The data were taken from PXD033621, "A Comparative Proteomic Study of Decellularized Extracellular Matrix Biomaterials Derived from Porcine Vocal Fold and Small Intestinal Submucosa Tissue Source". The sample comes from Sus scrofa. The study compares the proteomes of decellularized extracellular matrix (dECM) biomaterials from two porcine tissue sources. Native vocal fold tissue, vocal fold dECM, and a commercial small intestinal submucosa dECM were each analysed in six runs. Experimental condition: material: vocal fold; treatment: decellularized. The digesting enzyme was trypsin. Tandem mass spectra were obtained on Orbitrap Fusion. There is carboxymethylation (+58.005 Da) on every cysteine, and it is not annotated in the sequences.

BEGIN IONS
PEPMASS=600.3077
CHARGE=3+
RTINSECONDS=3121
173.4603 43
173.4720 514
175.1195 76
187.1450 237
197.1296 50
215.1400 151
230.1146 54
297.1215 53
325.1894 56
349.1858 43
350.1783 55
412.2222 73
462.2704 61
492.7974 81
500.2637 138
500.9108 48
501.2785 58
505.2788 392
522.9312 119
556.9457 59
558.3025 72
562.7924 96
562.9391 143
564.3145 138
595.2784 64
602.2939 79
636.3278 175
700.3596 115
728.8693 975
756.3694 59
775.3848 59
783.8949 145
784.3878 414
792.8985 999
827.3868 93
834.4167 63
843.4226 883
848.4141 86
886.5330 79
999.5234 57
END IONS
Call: ITQGQFDERYVLSSR
Confidence in the match: 99%
Modifications: none
Molecular formula: C78H123N23O26
Monoisotopic mass: 1797.9010 Da
Explained intensity: 70%
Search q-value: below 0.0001
Matched peaks: 175.1195 y1, 187.1450 a2, 197.1296 b2-H2O, 215.1400 b2, 230.1146 internal TQ, 325.1894 b3-H2O, 349.1858 y3, 462.2704 y4, 505.2788 y8²⁺, 562.7924 y9²⁺, 636.3278 y10²⁺, 700.3596 y11²⁺, 728.8693 y12²⁺, 783.8949 y13-H2O²⁺, 784.3878 y13-NH3²⁺, 792.8985 y13²⁺, 834.4167 y14-H2O²⁺, 843.4226 y14²⁺